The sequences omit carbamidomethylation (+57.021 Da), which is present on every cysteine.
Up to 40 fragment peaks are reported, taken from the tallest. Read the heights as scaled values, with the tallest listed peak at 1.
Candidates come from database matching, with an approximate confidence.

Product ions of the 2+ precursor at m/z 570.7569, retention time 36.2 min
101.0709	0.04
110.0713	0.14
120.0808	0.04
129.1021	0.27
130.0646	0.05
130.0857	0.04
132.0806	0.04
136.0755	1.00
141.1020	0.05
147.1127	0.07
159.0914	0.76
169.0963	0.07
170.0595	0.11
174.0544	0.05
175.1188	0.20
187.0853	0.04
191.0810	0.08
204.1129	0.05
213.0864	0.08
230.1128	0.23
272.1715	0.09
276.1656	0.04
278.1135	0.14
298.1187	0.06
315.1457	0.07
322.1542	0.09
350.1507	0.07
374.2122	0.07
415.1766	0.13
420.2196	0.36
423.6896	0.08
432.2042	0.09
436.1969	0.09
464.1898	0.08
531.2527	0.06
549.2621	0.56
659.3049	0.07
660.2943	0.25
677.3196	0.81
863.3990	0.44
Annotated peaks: 101.0709: immonium Q, 136.0755: immonium Y, 159.0914: immonium W, 175.1188: y1, 276.1656: y2, 278.1135: b3, 315.1457: WQ internal, 322.1542: YW-CO internal, 350.1507: YW internal, 420.2196: y4, 423.6896: y7-NH3^2+, 432.2042: y7^2+, 436.1969: a4, 464.1898: b4, 531.2527: y5-H2O, 549.2621: y5, 659.3049: y6-H2O, 660.2943: y6-NH3, 677.3196: y6, 863.3990: y7
Top candidate: GGYWQEGSTR
Posterior probability: 99%
Theoretical neutral mass: 1139.4996 Da; Mass error: -0.3 ppm; Backbone bonds with an ion: 6 of 9; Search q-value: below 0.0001; Protein: GH18 domain-containing protein (AXG93_1617s1040, A0A176W6G0); Protein positions: 24-33; Residues the ladder does not order: G1-Y3, G7-S8

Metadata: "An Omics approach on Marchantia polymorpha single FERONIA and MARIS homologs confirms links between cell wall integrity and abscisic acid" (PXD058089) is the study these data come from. Organism: Marchantia polymorpha. Conditions of this sample: run type: fraction series; material: thallus with rhizoids; pooled conditions: Tak-1, Tak-2, Mpfer-1, Mpmri-1; extract: strong cation exchange fractionation; fraction: SCX fraction 8. Proteins were cut into peptides with trypsin. Mass spectrometer Q Exactive Plus, fragmentation HCD.